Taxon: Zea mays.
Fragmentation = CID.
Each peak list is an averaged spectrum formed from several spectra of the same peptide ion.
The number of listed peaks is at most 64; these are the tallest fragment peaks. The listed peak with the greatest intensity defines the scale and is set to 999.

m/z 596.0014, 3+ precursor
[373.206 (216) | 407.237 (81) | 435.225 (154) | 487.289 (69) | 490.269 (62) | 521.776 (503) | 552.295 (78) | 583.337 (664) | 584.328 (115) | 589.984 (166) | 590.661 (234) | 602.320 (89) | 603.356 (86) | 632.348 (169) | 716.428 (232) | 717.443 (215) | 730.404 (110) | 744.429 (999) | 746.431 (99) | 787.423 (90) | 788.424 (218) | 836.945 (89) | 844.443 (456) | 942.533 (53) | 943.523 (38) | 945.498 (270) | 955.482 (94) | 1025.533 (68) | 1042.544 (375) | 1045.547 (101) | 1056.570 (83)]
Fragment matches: 373.21 (y3); 583.34 (y5); 730.40 (y6); 787.42 (y7); 844.44 (y8); 945.50 (y9); 1042.54 (y10); 521.78 (y10(2+)); 788.42 (y15(2+)); 836.95 (y16(2+)); 435.23 (b4); 744.43 (b7); 942.53 (b9); 1056.57 (b11); 602.32 (b12(2+)); 407.24 (a4); 716.43 (a7); 589.98 (prec-18(3+)); 717.44 (a7+i); 943.52 (b9+i)
Shortlist:
* LPSHPVIPTGGFPLPEK: 99%
Modified residues: none
Molecular formula: C85H132N20O22
Explained intensity: 81%